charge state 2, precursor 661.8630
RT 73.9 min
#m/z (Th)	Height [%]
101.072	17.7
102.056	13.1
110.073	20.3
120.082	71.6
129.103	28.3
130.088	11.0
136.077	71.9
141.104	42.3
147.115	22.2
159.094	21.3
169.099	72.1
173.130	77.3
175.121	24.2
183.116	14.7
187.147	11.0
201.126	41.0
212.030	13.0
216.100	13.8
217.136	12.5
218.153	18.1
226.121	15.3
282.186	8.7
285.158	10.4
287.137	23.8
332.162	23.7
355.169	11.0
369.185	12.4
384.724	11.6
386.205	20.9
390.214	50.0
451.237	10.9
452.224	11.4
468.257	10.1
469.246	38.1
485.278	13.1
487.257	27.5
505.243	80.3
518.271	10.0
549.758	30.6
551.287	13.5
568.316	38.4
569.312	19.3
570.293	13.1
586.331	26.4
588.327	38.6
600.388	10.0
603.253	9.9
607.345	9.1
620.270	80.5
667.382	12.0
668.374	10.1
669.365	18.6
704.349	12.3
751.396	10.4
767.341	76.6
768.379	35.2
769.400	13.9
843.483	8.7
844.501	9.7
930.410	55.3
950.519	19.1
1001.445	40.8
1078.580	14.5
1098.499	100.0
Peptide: FPQETLFLEAK [probable, 85%]; else none of these [unlikely, 15%]
PTMs: none
Calculated mass: 1321.6918 Da
Share of listed intensity explained: 18%
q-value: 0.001
From protein: FAS-associated factor 1 (FAF1, Q9UNN5)
Residues: 639-649
Neutral mass: 1321.711 Da
Order not fixed by the main ion series: E4-L6, F7-E9
Peak annotations:
| m/z | ion |
|---|---|
| 120.082 | imm. F |
| 201.126 | y2-NH3 |
| 588.327 | y10(2+) |
| 129.103 | y1-H2O |
| 147.115 | y1 |
| 950.519 | y8 |
| 218.153 | y2 |
| 101.072 | imm. Q |
| 1078.580 | y9 |
| 102.056 | imm. E |
| 217.136 | a2 |
| 130.088 | y1-NH3 |
| 607.345 | y5 |

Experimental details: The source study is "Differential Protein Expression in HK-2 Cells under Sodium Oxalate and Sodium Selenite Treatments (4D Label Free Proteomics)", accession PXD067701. Biological source: Homo sapiens. The peptides come from proteins digested with trypsin. Spectra were acquired by HCD fragmentation; the instrument was Q Exactive.